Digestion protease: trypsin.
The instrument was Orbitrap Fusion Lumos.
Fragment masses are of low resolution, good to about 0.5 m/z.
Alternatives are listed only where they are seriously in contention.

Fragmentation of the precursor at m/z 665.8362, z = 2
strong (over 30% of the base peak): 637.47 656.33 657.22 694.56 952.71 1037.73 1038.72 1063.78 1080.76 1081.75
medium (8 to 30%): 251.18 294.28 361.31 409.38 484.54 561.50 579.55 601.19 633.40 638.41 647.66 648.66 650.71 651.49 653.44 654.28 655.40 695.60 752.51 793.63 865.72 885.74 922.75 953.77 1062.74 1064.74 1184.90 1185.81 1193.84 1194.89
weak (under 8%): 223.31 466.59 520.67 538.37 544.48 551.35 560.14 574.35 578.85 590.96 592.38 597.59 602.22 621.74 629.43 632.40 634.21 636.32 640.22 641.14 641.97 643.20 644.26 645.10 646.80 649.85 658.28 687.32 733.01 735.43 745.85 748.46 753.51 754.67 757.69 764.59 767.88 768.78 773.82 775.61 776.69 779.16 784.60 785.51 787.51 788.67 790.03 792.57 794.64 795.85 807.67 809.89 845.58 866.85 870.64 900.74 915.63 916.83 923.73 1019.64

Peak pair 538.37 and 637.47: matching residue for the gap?
Gap: 99.10 | Match: valine (V) | Residue mass: 99.07

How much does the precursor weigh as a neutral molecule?
1329.658 Da, found by subtracting 1.00728 from the m/z and multiplying the difference by 2.

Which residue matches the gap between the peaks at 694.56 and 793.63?
Observed difference: 99.07. Matching residue: valine (V). Residue mass: 99.07.

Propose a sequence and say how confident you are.
1. HLQSLDVEDFK	99%

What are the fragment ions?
{"657.22": "precursor-H2O++", "1037.73": "b9", "1080.76": "y9", "952.71": "y8", "1081.75": "y9 13C", "637.47": "y5", "1038.72": "b9 13C", "694.56": "b6", "1193.84": "y10", "294.28": "y2", "251.18": "b2", "1062.74": "y9-H2O", "361.31": "b3-H2O", "953.77": "y8 13C", "1184.90": "b10", "865.72": "y7", "922.75": "b8", "752.51": "y6", "409.38": "y3", "638.41": "y5 13C", "1194.89": "y10 13C", "793.63": "b7", "579.55": "b5", "1185.81": "b10 13C", "695.60": "b6 13C", "561.50": "b5-H2O", "923.73": "b8 13C", "538.37": "y4", "223.31": "a2", "466.59": "b4", "1019.64": "b9-H2O", "753.51": "y6 13C", "775.61": "b7-H2O", "866.85": "y7 13C", "794.64": "b7 13C"}